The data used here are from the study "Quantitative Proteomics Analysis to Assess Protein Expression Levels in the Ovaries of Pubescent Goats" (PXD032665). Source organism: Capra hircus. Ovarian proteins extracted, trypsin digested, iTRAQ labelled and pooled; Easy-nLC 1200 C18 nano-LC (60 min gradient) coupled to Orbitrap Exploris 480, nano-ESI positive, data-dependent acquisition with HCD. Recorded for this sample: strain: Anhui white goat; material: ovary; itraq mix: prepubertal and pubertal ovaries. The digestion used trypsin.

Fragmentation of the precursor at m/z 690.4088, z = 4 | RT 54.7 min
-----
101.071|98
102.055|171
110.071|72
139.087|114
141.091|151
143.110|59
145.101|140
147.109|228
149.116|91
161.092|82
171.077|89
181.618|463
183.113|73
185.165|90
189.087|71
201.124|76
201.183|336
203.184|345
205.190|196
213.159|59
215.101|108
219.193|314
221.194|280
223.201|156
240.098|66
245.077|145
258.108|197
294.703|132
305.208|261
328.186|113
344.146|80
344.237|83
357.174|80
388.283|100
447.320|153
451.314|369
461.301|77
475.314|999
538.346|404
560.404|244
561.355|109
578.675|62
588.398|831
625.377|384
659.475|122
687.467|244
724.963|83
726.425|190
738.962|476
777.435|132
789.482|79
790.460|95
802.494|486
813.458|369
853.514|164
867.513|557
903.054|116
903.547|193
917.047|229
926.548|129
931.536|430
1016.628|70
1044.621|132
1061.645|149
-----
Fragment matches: none
Matches: no reliable match